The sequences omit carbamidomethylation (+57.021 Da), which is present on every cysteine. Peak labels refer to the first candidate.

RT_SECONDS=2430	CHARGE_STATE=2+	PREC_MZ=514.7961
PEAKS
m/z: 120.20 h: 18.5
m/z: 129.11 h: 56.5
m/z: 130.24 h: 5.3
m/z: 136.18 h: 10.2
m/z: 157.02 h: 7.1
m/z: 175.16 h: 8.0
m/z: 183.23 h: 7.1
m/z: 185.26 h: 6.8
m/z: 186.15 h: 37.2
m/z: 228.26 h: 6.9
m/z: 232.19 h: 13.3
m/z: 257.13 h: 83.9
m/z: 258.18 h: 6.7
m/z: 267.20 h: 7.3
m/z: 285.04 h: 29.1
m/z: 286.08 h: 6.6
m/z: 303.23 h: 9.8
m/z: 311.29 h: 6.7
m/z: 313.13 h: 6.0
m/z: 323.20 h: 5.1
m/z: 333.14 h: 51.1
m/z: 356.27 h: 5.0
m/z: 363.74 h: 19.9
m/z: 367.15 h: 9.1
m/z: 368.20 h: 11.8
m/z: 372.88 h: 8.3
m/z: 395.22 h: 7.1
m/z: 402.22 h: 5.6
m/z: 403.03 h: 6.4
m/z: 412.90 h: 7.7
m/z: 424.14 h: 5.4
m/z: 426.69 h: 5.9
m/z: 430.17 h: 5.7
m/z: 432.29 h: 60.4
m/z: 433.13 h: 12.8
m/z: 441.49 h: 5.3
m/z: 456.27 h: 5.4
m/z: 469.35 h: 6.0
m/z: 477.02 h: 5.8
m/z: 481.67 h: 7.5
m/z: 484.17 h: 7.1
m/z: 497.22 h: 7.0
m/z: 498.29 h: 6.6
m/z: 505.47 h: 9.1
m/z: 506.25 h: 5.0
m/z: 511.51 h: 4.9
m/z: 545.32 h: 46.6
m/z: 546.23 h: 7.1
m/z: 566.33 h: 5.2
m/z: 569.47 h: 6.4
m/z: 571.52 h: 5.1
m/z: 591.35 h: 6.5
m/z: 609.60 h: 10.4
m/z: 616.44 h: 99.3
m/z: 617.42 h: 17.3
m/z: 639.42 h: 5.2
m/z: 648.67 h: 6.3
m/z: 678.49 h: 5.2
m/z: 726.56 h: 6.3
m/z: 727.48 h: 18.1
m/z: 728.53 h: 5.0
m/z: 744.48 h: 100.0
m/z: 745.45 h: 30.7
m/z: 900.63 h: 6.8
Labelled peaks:
y1 +R 175.16
y2 +G 232.19
y3 +T 333.14
y4 +V 432.29
y5 +L 545.32
y6 +A 616.44
y7 +Q 744.48
y7^2 372.88
y9 +GV 900.63
b2 +GA 129.11
b3 +G 186.15
b4 +V 285.04
y7-NH3 727.48
y7-H2O^2 363.74
b4-H2O 267.20
b5-H2O 395.22
b8-H2O 678.49
a6 456.27
y4 M+1 433.13
y5 M+1 546.23
y6 M+1 617.42
y7-NH3 M+1 728.53
y7 M+1 745.45
Shortlist:
  GAGVQALVTGR [0.99]
Mods: none
Formula: C43H77N15O14
Theoretical neutral mass: 1027.5774 Da
Mass error: +0.2 ppm
Bonds covered: 9 of 10
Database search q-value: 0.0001
Species: Methylorubrum extorquens
Precursor neutral mass: 1027.578 Da

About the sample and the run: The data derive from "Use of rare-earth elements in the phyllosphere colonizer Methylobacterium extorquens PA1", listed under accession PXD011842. The sample was taken from Methylorubrum extorquens PA1. Conditions of this sample: strain: PA1; material: bacterial cells; setting: in planta (Arabidopsis thaliana phyllosphere). Peptides were generated by digestion with trypsin. Which instrument and fragmentation? Orbitrap Fusion and HCD. Low-resolution MS/MS; allow 0.5 m/z on fragment masses.